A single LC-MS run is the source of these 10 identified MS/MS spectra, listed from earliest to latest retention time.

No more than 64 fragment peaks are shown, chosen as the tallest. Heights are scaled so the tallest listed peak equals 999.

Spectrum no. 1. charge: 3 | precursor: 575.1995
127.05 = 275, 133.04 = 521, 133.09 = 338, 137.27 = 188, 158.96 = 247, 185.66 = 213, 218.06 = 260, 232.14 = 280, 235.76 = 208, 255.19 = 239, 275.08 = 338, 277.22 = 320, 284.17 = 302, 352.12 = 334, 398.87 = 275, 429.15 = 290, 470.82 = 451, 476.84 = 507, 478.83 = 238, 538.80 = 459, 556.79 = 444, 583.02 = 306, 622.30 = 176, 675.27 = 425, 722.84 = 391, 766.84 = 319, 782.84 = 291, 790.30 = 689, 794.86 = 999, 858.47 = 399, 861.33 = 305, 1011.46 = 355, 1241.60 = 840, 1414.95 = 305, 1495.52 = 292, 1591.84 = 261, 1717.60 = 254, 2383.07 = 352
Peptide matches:
1. C[Carbamidomethyl]GPNC[Carbamidomethyl]NC[Carbamidomethyl]ADC[Carbamidomethyl]AC[Carbamidomethyl]HK [0.90]
Assigned peaks: 284.17 y2, 675.27 y5, 790.30 y6, 861.33 y7, 218.06 b2, 429.15 b4, 133.04 a1

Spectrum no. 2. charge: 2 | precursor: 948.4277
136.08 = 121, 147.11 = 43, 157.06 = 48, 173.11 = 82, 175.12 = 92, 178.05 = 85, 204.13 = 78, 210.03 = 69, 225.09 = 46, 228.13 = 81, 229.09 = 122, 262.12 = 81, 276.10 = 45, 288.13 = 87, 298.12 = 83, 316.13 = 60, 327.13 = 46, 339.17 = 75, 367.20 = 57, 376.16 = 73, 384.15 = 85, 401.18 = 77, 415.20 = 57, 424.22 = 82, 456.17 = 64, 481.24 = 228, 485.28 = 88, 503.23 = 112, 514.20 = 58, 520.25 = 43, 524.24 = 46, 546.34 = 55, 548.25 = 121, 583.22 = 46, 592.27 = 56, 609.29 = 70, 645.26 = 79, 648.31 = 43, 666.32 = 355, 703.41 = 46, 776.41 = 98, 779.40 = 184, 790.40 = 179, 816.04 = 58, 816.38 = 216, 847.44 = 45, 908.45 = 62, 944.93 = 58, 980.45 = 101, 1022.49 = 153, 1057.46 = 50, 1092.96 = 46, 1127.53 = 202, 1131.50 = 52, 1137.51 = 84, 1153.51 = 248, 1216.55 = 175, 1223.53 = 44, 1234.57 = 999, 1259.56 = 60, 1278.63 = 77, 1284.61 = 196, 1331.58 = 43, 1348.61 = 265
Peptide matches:
1. ATNNFNPDNELGQGGYGK [0.99]
Assigned peaks: 147.11 y1, 204.13 y2, 367.20 y3, 424.22 y4, 481.24 y5, 609.29 y6, 666.32 y7, 779.40 y8, 908.45 y9, 1022.49 y10, 1137.51 y11, 1234.57 y12, 1348.61 y13, 401.18 b4, 548.25 b5, 592.27 y6-NH3, 1216.55 y12-H2O, 1331.58 y13-NH3, 384.15 b4-NH3, 645.26 b6-NH3, 520.25 a5, 229.09 internal-NN, 262.12 internal-NF, 327.13 internal-NPD, 376.16 internal-NNF, 456.17 internal-PDNE, 136.08 imm Y

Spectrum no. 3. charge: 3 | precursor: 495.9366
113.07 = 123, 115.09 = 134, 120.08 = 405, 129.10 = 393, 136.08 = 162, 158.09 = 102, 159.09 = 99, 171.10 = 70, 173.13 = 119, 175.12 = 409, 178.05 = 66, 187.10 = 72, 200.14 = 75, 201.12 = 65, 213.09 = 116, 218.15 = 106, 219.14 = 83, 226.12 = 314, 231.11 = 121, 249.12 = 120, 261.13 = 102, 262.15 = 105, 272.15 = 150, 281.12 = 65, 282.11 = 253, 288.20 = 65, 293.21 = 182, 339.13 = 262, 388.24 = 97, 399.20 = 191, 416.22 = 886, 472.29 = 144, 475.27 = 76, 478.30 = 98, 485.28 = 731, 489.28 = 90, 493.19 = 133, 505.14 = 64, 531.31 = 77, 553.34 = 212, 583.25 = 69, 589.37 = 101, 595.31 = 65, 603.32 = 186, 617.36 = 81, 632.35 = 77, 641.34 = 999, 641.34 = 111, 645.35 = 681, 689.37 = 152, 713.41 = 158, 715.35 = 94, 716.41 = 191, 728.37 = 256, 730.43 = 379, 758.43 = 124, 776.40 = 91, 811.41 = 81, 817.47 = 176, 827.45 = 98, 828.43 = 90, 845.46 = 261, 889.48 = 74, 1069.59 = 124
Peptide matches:
1. FRLNNLSPQPGSR [0.99]
Assigned peaks: 175.12 y1, 262.15 y2, 416.22 y4, 641.34 y6, 728.37 y7, 531.31 b4, 645.35 b5, 758.43 b6, 845.46 b7, 158.09 y1-NH3, 399.20 y4-NH3, 827.45 b7-H2O, 828.43 b7-NH3, 730.43 a6, 817.47 a7, 120.08 imm F

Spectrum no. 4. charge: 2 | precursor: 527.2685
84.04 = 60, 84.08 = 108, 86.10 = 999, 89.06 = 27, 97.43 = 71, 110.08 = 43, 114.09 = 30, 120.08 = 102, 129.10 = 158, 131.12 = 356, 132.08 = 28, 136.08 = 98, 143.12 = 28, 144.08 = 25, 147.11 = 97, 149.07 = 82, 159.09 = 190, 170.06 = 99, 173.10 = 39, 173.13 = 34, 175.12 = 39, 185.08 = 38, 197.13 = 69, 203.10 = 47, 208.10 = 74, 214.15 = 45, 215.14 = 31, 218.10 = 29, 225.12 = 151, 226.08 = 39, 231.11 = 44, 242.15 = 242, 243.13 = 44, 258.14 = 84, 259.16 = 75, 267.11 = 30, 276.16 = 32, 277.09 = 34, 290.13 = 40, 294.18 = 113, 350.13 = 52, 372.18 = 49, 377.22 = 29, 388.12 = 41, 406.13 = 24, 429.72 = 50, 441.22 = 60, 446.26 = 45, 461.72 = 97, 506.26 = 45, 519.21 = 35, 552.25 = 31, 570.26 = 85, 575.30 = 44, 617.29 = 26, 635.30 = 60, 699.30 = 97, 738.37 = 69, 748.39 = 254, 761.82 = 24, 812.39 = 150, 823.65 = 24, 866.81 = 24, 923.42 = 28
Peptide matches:
1. LQLEEM[Oxidation]FK [0.99]
Assigned peaks: 147.11 y1, 294.18 y2, 441.22 y3, 570.26 y4, 699.30 y5, 812.39 y6, 242.15 b2, 129.10 y1-H2O, 377.22 y3-CH4SO, 506.26 y4-CH4SO, 552.25 y4-H2O, 635.30 y5-CH4SO, 748.39 y6-CH4SO, 923.42 y7-NH3, 461.72 y7-H2O++, 225.12 b2-NH3, 214.15 a2, 215.14 internal-LE-CO, 243.13 internal-LE, 277.09 internal-EM[Oxidation], 372.18 internal-LEE, 388.12 internal-EEM[Oxidation]-H2O, 406.13 internal-EEM[Oxidation], 519.21 internal-LEEM[Oxidation], 84.04 imm E-H2O, 84.08 imm K-NH3, 86.10 imm L/I, 120.08 imm F

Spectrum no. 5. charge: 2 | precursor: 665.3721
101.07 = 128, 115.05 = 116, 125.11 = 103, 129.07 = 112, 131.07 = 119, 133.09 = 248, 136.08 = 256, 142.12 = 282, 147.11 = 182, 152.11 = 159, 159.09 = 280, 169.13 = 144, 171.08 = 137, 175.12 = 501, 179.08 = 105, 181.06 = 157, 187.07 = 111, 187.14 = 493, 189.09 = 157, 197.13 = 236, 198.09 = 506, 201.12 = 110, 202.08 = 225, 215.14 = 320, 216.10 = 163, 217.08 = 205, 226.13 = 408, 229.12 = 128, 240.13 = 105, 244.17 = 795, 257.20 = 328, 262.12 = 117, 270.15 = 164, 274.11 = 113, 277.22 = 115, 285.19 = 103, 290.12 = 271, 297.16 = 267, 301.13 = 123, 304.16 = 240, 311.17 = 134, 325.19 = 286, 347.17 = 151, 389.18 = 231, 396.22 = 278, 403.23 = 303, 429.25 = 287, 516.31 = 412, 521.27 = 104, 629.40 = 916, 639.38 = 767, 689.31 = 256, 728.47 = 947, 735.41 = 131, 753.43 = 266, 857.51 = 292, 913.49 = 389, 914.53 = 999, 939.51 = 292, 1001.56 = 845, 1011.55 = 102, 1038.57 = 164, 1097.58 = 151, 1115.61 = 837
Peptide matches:
1. LTNSGEVLLVER [0.99]
Assigned peaks: 175.12 y1, 304.16 y2, 403.23 y3, 516.31 y4, 629.40 y5, 728.47 y6, 857.51 y7, 914.53 y8, 1001.56 y9, 1115.61 y10, 215.14 b2, 197.13 b2-H2O, 311.17 b3-H2O, 187.14 a2, 187.07 internal-GE, 198.09 internal-TN-H2O, 201.12 internal-EV-CO, 202.08 internal-NS, 216.10 internal-TN, 229.12 internal-EV

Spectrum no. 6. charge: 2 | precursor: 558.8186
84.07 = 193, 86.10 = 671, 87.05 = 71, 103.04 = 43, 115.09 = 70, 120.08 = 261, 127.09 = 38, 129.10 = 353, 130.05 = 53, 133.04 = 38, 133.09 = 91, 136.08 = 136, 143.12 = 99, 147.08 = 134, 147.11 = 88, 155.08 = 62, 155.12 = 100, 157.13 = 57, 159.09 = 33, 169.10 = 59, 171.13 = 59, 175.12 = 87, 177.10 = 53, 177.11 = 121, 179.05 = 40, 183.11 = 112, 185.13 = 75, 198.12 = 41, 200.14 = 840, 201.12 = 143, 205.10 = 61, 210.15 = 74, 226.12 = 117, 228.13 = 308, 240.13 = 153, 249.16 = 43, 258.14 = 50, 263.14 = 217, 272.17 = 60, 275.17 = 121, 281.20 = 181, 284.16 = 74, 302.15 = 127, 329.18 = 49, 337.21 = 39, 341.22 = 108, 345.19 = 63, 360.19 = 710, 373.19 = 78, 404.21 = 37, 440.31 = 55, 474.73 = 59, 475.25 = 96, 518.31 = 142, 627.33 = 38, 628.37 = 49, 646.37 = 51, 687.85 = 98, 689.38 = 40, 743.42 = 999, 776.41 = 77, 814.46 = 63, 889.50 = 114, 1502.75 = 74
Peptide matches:
1. NILSTIAEKQ [0.99]
Assigned peaks: 147.08 y1, 275.17 y2, 404.21 y3, 475.25 y4, 689.38 y6, 345.19 y6++, 776.41 y7, 889.50 y8, 228.13 b2, 341.22 b3, 130.05 y1-NH3, 258.14 y2-NH3, 200.14 a2, 329.18 internal-AEK, 86.10 imm L/I

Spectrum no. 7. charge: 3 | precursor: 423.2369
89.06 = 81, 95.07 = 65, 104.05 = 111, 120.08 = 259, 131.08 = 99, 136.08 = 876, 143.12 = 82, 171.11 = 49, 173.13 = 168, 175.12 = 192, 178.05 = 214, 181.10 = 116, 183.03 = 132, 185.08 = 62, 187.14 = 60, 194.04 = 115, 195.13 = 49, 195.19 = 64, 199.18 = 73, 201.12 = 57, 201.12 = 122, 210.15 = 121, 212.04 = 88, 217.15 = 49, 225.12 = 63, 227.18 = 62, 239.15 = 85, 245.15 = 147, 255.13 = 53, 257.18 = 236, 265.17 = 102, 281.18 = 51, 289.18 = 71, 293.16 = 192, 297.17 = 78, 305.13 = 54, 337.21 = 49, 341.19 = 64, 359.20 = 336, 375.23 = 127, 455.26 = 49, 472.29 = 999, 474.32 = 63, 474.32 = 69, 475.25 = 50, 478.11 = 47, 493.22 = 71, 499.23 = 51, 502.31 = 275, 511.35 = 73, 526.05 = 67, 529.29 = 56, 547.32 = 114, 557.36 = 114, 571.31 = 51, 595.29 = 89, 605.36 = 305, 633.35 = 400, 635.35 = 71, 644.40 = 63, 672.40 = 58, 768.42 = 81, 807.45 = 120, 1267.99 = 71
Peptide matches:
1. VRVFMYPSRI [0.90]
Assigned peaks: 375.23 y3, 472.29 y4, 635.35 y5, 502.31 b4, 633.35 b5, 455.26 y4-NH3, 239.15 b2-NH3, 120.08 b2-NH3++, 474.32 a4, 605.36 a5, 341.19 internal-PSR, 104.05 imm M, 136.08 imm Y

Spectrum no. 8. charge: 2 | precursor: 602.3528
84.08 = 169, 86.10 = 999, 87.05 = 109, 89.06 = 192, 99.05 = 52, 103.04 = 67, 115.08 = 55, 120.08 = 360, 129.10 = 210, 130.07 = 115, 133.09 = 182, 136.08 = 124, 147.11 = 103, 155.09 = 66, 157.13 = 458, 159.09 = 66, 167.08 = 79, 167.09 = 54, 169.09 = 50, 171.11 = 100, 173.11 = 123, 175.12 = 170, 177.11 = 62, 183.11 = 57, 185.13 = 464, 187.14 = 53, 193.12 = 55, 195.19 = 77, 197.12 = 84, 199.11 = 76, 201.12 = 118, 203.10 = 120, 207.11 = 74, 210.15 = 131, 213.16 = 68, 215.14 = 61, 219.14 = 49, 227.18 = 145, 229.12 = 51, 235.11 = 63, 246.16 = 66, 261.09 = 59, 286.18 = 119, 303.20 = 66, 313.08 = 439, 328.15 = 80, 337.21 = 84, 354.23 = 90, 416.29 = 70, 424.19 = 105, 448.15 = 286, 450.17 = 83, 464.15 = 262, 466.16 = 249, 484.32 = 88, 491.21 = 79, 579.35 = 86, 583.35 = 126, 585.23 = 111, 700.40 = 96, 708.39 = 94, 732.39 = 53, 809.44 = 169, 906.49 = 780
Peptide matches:
1. AIIPTEYLGVK [0.99]
Assigned peaks: 147.11 y1, 303.20 y3, 416.29 y4, 579.35 y5, 708.39 y6, 809.44 y7, 906.49 y8, 185.13 b2, 129.10 y1-H2O, 286.18 y3-NH3, 157.13 a2, 328.15 internal-PTE, 491.21 internal-PTEY, 84.08 imm K-NH3, 86.10 imm L/I, 136.08 imm Y

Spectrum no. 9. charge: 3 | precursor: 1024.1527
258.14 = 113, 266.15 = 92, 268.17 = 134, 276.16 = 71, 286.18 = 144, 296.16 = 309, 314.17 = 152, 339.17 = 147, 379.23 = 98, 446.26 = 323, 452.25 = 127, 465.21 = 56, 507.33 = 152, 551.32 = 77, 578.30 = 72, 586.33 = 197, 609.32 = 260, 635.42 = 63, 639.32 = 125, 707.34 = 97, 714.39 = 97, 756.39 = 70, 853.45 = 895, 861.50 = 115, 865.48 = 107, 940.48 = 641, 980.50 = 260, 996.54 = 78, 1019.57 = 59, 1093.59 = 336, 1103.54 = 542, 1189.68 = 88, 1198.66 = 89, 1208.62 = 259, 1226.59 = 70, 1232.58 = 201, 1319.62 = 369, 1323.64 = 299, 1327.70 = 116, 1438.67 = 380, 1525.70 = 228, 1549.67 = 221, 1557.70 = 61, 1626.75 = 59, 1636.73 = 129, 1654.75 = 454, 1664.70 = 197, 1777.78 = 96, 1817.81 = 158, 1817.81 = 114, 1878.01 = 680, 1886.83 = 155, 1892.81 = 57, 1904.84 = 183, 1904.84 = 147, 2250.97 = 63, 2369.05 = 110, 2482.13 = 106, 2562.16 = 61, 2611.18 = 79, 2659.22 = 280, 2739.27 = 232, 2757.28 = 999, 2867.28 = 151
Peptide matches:
1. [Acetyl]-ASLPPALKKDDDIDDDSEYSPFYGIEK [0.99]
Assigned peaks: 276.16 y2, 446.26 y4, 609.32 y5, 756.39 y6, 853.45 y7, 940.48 y8, 1103.54 y9, 1232.58 y10, 1319.62 y11, 1549.67 y13, 1664.70 y14, 1777.78 y15, 1892.81 y16, 2250.97 y19, 2757.28 y24, 314.17 b3, 258.14 y2-H2O, 2739.27 y24-H2O, 296.16 b3-H2O, 286.18 a3, 266.15 internal-PPA, 379.23 internal-LPPA, 465.21 internal-PFYG, 507.33 internal-PPALK, 578.30 internal-PFYGI, 635.42 internal-PPALKK, 707.34 internal-PFYGIE

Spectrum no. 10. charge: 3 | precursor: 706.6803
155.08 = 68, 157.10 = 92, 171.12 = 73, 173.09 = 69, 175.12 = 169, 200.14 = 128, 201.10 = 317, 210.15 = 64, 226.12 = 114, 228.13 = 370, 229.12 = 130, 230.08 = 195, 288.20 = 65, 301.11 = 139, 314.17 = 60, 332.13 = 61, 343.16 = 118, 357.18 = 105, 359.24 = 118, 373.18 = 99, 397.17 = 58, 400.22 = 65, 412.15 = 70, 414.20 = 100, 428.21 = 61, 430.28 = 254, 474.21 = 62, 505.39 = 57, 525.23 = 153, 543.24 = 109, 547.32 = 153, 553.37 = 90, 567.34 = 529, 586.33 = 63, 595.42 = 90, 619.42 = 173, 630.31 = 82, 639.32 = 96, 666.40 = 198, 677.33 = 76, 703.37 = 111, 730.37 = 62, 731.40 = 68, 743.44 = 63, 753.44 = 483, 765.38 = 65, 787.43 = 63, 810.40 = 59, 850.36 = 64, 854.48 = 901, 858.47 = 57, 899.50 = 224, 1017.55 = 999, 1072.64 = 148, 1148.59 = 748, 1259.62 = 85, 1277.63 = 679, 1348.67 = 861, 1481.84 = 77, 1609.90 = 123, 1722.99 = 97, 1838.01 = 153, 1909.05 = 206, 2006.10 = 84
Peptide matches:
1. AGVEADNLAEMYTSVHAAIR [0.99]
Assigned peaks: 175.12 y1, 288.20 y2, 359.24 y3, 430.28 y4, 567.34 y5, 666.40 y6, 753.44 y7, 854.48 y8, 1017.55 y9, 1148.59 y10, 1277.63 y11, 639.32 y11++, 1348.67 y12, 228.13 b3, 357.18 b4, 428.21 b5, 543.24 b6, 1259.62 y11-H2O, 630.31 y11-H2O++, 525.23 b6-H2O, 200.14 a3, 400.22 a5, 157.10 internal-GV, 229.12 internal-VE, 230.08 internal-DN, 301.11 internal-ADN, 314.17 internal-LAE, 332.13 internal-AEM, 343.16 internal-DNL, 414.20 internal-ADNL

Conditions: Recorded for this sample: organism: Physcomitrella patens. Cleavage enzyme: trypsin. Measured on Q Exactive.